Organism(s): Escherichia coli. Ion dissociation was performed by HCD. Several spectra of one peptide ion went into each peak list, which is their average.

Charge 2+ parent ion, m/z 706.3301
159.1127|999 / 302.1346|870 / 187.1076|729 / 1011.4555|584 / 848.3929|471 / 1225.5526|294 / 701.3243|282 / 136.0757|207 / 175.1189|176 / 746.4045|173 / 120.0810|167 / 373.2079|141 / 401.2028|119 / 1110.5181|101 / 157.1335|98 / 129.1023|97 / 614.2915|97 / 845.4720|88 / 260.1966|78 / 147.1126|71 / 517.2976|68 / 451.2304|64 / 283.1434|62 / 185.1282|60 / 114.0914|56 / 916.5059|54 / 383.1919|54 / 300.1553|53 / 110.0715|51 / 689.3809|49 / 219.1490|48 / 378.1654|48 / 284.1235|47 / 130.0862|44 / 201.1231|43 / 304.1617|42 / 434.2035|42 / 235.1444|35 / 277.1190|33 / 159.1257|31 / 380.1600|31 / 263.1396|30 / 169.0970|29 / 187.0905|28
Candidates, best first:
- SVDVYFSYFER	99%
PTMs: none | Molecular formula: C67H90N14O20 | Calculated monoisotopic mass: 1410.6456 Da | Bond coverage: 9 of 10 | Order taken from the database: S1-V2
Assignments: {"a2+": 159.1127, "b3+": 302.1346, "b2+": 187.1076, "y7+": 1011.4555, "y6+": 848.3929, "y9+": 1225.5526, "y5+": 701.3243, "imm(Y)": 136.0757, "y1+": 175.1189, "imm(F)": 120.0810, "a4+": 373.2079, "b4+": 401.2028, "y8+": 1110.5181, "y4+": 614.2915, "y3+": 451.2304, "b4-H2O+": 383.1919, "int DVY": 378.1654, "b3-H2O+": 284.1235, "y2+": 304.1617, "y3-NH3+": 434.2035, "int VY-CO": 235.1444, "int FE": 277.1190, "int VY": 263.1396, "b2-H2O+": 169.0970}